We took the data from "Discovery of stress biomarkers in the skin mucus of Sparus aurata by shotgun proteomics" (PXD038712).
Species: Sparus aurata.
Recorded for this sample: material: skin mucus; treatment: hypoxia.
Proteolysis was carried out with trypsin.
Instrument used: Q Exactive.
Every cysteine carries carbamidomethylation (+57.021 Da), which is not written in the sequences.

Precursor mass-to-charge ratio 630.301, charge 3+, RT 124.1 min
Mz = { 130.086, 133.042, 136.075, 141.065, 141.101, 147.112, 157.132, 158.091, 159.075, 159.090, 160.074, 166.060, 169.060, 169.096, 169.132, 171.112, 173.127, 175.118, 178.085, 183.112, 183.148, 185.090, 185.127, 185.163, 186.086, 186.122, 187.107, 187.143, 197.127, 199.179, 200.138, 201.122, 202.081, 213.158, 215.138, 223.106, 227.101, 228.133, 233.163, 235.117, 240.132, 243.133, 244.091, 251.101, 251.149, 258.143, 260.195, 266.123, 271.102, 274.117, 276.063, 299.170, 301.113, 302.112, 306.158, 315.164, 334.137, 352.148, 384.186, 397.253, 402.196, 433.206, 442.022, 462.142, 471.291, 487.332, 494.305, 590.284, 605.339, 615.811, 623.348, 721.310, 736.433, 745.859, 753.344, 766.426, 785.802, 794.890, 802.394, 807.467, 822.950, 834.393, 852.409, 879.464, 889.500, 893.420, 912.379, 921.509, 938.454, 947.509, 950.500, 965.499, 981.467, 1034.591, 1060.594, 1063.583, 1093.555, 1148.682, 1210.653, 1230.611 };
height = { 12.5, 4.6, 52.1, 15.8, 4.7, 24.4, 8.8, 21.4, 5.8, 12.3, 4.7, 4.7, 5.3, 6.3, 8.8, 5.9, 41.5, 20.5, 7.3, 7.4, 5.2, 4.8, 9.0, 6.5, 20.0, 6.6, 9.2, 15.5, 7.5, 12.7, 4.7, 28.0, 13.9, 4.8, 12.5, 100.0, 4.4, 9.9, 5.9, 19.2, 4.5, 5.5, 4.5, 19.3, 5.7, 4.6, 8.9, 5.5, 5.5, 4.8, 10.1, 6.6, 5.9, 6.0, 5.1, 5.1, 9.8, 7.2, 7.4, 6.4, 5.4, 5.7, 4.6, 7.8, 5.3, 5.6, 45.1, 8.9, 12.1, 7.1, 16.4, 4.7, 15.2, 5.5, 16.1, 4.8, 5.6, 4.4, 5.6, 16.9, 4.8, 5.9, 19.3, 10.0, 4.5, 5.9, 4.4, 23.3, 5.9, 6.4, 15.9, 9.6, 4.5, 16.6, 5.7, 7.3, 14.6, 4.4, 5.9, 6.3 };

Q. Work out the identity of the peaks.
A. 175.118 (y1 +R) | 306.158 (y2 +M) | 590.284 (y4 +HF) | 753.344 (y5 +Y) | 852.409 (y6 +V) | 965.499 (y7 +L) | 1093.555 (y8 +Q) | 1230.611 (y9 +H) | 615.811 (y9²⁺) | 794.890 (y12²⁺ +VMQ) | 186.086 (b2 +NA) | 301.113 (b3 +D) | 169.060 (b2-NH3) | 158.091 (a2) | 136.075 (Y immonium)

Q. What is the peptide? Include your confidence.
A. NADVMQHQLVYHFMR
How sure: 99%
Likely interfering peptide: SYTVNSSILNAIEPHLK/3 at m/z 629.34, with 147.112 (y1) | 251.101 (b2) | 260.195 (y2) | 352.148 (b3) | 397.253 (y3) | 494.305 (y4) | 623.348 (y5) | 736.433 (y6) | 807.467 (y7) | 921.509 (y8) | 1034.591 (y9)